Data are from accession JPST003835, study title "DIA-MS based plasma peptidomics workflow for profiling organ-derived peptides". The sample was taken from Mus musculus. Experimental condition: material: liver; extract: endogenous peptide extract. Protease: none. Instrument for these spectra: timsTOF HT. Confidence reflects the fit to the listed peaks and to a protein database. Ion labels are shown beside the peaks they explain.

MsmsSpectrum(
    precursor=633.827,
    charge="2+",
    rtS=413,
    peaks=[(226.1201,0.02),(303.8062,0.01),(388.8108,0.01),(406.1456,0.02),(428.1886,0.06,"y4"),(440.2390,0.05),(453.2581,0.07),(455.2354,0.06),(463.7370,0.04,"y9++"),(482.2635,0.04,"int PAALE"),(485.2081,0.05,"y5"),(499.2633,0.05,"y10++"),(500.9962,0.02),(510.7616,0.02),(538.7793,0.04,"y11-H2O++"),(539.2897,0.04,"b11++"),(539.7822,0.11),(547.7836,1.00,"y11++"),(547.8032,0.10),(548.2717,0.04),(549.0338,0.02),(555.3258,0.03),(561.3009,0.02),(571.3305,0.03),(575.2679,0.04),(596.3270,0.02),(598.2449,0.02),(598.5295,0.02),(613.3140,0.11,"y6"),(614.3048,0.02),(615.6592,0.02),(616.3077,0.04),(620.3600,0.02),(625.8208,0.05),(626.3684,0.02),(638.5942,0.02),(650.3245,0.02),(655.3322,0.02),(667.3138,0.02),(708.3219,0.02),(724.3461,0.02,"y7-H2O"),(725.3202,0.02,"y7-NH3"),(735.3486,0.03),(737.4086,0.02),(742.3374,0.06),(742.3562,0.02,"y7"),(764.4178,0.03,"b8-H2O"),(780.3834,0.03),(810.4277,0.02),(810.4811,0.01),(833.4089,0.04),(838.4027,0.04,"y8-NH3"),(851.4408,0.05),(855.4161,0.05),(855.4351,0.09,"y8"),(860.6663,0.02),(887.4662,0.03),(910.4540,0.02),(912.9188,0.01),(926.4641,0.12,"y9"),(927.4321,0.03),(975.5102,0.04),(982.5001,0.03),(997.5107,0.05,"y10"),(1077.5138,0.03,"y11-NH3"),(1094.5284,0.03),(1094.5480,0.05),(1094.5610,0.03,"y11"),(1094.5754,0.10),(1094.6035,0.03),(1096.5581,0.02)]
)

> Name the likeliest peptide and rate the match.
ATPAALEKGTHNG
Est. probability: 99%